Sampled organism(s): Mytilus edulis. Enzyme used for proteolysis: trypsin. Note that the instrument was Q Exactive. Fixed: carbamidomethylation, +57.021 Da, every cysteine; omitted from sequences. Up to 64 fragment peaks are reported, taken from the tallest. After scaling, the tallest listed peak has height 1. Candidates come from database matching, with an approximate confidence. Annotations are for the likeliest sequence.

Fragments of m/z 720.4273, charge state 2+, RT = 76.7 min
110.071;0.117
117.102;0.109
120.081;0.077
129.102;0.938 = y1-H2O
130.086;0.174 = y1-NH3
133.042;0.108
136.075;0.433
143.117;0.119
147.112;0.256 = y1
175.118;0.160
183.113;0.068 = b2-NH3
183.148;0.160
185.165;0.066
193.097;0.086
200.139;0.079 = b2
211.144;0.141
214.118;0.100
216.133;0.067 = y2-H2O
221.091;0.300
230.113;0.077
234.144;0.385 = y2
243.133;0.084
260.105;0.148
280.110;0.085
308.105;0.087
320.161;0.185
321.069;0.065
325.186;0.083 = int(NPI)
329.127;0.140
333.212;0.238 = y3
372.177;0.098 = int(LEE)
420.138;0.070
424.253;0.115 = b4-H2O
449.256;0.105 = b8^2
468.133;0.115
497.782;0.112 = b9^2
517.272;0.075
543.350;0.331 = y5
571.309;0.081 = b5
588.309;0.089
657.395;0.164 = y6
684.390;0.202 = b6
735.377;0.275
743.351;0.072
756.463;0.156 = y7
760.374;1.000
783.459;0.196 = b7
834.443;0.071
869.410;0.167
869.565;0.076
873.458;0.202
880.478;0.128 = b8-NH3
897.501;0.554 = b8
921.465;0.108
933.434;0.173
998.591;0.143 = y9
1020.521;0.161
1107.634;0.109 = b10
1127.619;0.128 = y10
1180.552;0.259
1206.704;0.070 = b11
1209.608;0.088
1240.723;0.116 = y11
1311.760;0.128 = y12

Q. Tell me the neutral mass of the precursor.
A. Multiplying (m/z − 1.00728) by 2 gives a neutral mass of 1438.840 Da.

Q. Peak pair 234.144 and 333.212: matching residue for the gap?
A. The observed gap, 99.068, agrees with the residue mass of valine (V), 99.068.

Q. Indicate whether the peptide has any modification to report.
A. No reportable modification.

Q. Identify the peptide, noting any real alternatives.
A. KALEEIVNPIVSK
Chance of being right: 99%

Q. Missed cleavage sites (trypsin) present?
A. 1 left uncut: after K1.

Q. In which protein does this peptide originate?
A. HSPA5 (MEDL_40066, A0A8S3T5E1), residues 638 to 650.

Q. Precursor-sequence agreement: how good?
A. The error is +0.4 ppm, given a calculated m/z of 720.4270.

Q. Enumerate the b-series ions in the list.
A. b2, b5, b6, b7, b8, b9, b10 and b11.